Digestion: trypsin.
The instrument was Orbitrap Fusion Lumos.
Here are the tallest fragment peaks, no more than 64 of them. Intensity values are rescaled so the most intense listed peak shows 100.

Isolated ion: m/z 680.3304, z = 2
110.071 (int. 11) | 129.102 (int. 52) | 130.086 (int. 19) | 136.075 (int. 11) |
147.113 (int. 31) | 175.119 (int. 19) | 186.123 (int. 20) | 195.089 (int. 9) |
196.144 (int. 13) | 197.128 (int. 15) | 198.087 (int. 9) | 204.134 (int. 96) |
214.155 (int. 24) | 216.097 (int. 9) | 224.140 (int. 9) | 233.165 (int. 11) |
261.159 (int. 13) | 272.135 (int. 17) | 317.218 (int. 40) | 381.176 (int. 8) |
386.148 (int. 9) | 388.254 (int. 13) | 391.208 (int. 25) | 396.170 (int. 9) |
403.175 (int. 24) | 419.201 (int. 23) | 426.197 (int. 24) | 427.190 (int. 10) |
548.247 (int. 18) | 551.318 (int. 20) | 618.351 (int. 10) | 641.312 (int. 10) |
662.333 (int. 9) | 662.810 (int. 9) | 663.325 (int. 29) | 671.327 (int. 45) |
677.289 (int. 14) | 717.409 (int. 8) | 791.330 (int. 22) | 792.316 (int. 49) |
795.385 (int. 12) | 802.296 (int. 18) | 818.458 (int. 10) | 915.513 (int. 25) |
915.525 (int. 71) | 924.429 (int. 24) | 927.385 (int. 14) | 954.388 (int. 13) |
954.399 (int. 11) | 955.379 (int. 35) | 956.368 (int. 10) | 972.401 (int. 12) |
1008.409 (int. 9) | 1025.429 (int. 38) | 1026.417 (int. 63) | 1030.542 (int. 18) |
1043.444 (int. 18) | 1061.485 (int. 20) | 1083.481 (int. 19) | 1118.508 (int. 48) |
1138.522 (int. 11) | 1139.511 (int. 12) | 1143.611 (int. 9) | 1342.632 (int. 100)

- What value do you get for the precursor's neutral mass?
  With 1.00728 as the proton mass, (m/z − 1.00728) × 2 = 1358.646 Da.

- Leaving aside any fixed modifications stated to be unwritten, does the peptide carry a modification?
  None to report.

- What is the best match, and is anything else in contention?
  1. QLGHEEDYALGK 0.99

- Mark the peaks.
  {"y2": 204.134, "b9-17": 1026.417, "y1-18": 129.102, "b7-17": 792.316, "y10": 1118.508, "p-18^2": 671.327, "y3": 317.218, "b9-18": 1025.429, "b8-17": 955.379, "y1": 147.113, "y8": 924.429, "a2": 214.155, "b4-17": 419.201, "b7-18": 791.330, "y2-18": 186.123, "y5": 551.318, "y9": 1061.485, "y1-17": 130.086, "b9": 1043.444, "b5-17": 548.247, "b6-17": 677.289, "y4": 388.254, "y7": 795.385, "b8": 972.401, "imm(H)": 110.071, "imm(Y)": 136.075, "b8-18": 954.399, "b10-18": 1138.522, "b2-18": 224.140, "GH internal": 195.089, "b7-18^2": 396.170}

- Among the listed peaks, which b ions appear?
  b8 and b9.

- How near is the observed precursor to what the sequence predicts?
  Calc. m/z 680.3306, error -0.3 ppm.

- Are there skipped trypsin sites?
  Missed sites: 0.